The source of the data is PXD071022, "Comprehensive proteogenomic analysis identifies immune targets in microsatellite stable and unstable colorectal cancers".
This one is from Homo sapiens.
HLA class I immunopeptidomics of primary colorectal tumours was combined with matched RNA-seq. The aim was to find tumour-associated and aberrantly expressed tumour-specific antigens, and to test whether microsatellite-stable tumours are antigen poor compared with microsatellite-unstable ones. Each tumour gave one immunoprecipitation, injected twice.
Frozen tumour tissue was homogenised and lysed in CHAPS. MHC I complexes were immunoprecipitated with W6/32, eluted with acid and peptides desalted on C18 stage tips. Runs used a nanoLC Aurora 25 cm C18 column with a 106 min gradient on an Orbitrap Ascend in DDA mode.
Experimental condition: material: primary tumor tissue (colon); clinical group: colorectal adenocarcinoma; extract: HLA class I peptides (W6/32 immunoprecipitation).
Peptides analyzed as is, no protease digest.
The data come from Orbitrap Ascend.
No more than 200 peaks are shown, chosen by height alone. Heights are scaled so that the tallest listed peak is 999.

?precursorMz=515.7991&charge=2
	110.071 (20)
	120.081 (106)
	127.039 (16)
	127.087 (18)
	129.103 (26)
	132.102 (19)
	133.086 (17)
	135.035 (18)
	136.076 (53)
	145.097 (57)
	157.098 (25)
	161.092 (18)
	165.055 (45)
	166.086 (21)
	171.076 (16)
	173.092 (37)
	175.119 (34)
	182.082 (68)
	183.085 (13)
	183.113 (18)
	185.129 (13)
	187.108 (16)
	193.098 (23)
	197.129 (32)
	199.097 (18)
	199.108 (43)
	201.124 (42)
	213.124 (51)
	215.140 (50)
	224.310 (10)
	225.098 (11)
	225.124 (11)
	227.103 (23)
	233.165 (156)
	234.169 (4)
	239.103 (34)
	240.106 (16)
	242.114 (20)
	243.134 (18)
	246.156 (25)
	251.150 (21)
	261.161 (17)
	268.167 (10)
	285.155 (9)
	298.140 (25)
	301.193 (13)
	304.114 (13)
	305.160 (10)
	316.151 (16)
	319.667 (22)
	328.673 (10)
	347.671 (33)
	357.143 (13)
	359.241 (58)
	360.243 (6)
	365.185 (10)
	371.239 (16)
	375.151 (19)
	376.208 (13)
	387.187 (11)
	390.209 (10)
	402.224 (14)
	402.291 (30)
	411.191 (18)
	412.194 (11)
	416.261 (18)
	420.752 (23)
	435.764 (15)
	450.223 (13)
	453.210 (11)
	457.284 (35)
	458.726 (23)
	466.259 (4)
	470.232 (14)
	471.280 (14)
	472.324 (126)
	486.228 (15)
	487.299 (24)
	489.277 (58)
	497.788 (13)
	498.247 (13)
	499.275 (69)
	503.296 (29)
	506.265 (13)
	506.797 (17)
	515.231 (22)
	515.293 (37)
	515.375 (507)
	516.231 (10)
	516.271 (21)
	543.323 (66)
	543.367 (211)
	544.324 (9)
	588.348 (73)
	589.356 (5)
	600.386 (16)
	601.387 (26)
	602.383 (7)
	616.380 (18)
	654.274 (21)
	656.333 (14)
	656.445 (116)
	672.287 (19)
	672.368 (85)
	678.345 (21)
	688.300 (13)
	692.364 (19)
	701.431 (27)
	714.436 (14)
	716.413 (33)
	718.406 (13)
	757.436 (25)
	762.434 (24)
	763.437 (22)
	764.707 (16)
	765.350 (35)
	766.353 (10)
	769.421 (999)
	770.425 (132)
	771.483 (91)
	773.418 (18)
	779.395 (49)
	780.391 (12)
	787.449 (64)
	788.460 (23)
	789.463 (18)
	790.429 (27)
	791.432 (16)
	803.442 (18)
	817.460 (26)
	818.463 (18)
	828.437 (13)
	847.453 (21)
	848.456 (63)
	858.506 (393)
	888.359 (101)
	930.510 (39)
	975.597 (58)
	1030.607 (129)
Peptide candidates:
1) ATSDLAIIAR, almost certain
Mass error: +1.7 ppm | From protein: Pre-mRNA-splicing factor ATP-dependent RNA helicase PRP16 (DHX38, Q92620) | Observed mass: 1029.584 Da | Residues the ladder does not order: A1-T2, S3-D4
Assignments: {"145.097": "a2", "173.092": "b2", "175.119": "y1", "242.114": "b3-H2O", "246.156": "y2", "298.140": "internal-SDL-H2O", "304.114": "internal-TSD", "316.151": "internal-SDL", "357.143": "b4-H2O", "359.241": "y3", "360.243": "y3 M+1", "375.151": "b4", "387.187": "internal-SDLA", "420.752": "y8-H2O 2+", "471.280": "y9-H2O 2+", "472.324": "y4", "506.797": "p-H2O 2+", "543.367": "y5", "656.445": "y6", "858.506": "y8"}